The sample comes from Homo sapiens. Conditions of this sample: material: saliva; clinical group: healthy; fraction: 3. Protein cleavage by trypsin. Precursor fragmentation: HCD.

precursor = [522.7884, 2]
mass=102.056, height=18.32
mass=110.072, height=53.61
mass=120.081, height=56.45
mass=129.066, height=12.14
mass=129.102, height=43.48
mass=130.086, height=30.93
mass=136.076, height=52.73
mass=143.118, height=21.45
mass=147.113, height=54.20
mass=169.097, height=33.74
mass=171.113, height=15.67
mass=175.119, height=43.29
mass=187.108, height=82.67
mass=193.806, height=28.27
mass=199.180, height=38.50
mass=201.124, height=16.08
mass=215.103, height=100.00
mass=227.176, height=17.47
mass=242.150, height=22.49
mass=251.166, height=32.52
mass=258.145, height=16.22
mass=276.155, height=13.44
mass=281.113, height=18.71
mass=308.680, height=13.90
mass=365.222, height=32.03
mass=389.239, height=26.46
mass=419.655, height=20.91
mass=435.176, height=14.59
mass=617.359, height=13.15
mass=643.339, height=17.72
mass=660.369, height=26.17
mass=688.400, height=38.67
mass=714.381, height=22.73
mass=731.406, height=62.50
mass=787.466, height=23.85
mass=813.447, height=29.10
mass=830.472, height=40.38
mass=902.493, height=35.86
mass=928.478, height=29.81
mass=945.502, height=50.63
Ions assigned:
ion	m/z
y_1+ +K	147.113
y_2+ +E	276.155
y_3+ +L	389.239
y_5+ +N(+0.98)R	660.369
y_6+ +A	731.406
y_7+ +V	830.472
y_8+ +D	945.502
b_2+ +VD	215.103
y_1-H2O+	129.102
y_1-NH3+	130.086
y_2-H2O+	258.145
y_5-NH3+	643.339
y_6-NH3+	714.381
y_7-NH3+	813.447
y_8-NH3+	928.478
a_2+	187.108
VA-CO internal	143.118
VA internal	171.113
E immonium	102.056
ID: VDVAN(+0.98)RLEK, 0.85; or VDVANR(+0.98)LEK, 0.10
The fragments leave the site open.
Theoretical neutral mass: 1043.5611 Da | Intensity explained: 53% | Cleavages seen: 7 of 8 | From protein: Periplakin (PPL, O60437) | Protein positions: 611-619 | Order not shown by the fragments: N5-R6